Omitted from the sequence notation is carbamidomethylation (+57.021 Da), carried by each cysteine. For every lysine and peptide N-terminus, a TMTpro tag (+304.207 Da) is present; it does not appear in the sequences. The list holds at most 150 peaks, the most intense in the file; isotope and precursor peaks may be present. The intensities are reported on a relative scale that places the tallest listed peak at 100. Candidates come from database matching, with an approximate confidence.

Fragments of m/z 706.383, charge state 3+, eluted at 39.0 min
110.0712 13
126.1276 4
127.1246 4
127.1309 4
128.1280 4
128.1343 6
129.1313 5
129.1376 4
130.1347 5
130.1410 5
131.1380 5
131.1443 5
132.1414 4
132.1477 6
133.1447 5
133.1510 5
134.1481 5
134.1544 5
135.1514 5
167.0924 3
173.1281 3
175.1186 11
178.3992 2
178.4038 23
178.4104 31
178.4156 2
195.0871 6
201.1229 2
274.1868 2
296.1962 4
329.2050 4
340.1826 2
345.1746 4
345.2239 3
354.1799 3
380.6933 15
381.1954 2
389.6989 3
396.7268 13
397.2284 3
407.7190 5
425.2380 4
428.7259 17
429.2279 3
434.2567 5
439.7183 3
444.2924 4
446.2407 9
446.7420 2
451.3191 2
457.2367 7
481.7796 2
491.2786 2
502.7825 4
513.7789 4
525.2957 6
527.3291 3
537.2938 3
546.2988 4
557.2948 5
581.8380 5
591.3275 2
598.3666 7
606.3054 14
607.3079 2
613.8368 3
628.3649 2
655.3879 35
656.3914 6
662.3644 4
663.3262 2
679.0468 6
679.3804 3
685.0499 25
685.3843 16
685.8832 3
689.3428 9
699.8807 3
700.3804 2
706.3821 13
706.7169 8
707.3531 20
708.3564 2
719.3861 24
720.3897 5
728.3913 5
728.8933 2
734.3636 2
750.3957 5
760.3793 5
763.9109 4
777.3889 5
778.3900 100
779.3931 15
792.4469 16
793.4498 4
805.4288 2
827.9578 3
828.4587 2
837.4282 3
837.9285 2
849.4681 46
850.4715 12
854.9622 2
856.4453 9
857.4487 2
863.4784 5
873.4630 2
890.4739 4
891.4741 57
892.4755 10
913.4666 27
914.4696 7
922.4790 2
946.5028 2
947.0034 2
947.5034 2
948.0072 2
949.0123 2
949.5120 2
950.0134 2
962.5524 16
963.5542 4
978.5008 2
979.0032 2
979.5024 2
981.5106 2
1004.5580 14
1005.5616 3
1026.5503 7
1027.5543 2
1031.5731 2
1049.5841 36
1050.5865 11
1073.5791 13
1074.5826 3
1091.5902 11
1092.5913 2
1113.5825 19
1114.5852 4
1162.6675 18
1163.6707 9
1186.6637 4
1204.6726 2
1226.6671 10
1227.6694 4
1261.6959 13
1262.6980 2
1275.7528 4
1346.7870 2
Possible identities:
1) EGDTAILSLGHGAM[Oxidation]VAVR: 99%
Modified residues: oxidation on M14; Formula: C84[13C]7H154N24[15N]2O29S; Calculated mass: 2116.1271 Da; Intensity explained: 82%; Backbone bonds with an ion: 16 of 17; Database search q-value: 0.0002; Protein match: tRNA (adenine(58)-N(1))-methyltransferase catalytic subunit TRMT61A (TRMT61A, Q96FX7)
Marked peaks:
110.07	H immonium
126.13	reporter ion
127.12	reporter ion
127.13	reporter ion
128.13	reporter ion
128.13	reporter ion
129.13	reporter ion
129.14	reporter ion
130.13	reporter ion
130.14	reporter ion
131.14	reporter ion
131.14	reporter ion
132.14	reporter ion
132.15	reporter ion
133.14	reporter ion
133.15	reporter ion
134.15	reporter ion
134.15	reporter ion
135.15	reporter ion
167.09	int GH-CO
173.13	int LS-CO
175.12	y1
195.09	int GH
201.12	int LS
274.19	y2
345.22	y3
396.73	y8-CH4SO(2+)
397.23	y8-CH4SO(2+) M+1
425.24	y9-CH4SO(2+)
428.73	y8(2+)
429.23	y8(2+) M+1
434.26	b1
444.29	y4
457.24	y9(2+)
481.78	y10-CH4SO(2+)
491.28	b2
513.78	y10(2+)
525.30	y11-CH4SO(2+)
527.33	y5-CH4SO
557.29	y11(2+)
581.84	y12-CH4SO(2+)
591.33	y5
598.37	y6-CH4SO
606.31	b3
607.31	b3 M+1
613.84	y12(2+)
655.39	y7-CH4SO
656.39	y7-CH4SO M+1
662.36	y6
685.05	precursor-CH4SO(3+)
685.38	precursor-CH4SO(3+) M+1
689.34	b4-H2O
699.88	b11(2+)
700.38	b11(2+) M+1
706.38	precursor(3+)
706.72	precursor(3+) M+1
719.39	y7
720.39	y7 M+1
728.39	b12(2+)
728.89	b12(2+) M+1
750.40	a5
760.38	b5-H2O
763.91	b13(2+)
778.39	b5
779.39	b5 M+1
792.45	y8-CH4SO
793.45	y8-CH4SO M+1
805.43	y16-NH3(2+)
837.43	b14(2+)
837.93	b14(2+) M+1
849.47	y9-CH4SO
850.47	y9-CH4SO M+1
856.45	y8
857.45	y8 M+1
863.48	a6
873.46	b6-H2O
891.47	b6
892.48	b6 M+1
913.47	y9
914.47	y9 M+1
922.48	b16(2+)
962.55	y10-CH4SO
963.55	y10-CH4SO M+1
1004.56	b7
1005.56	b7 M+1
1026.55	y10
1027.55	y10 M+1
1049.58	y11-CH4SO
1050.59	y11-CH4SO M+1
1073.58	b8-H2O
1074.58	b8-H2O M+1
1091.59	b8
1092.59	b8 M+1
1113.58	y11
1114.59	y11 M+1
1162.67	y12-CH4SO
1163.67	y12-CH4SO M+1
1186.66	b9-H2O
1204.67	b9
1226.67	y12
1227.67	y12 M+1
1261.70	b10
1262.70	b10 M+1
1275.75	y13-CH4SO
1346.79	y14-CH4SO

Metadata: Organism(s): Homo sapiens. Protease used: trypsin. Mass spectrometer Orbitrap Fusion Lumos, fragmentation HCD.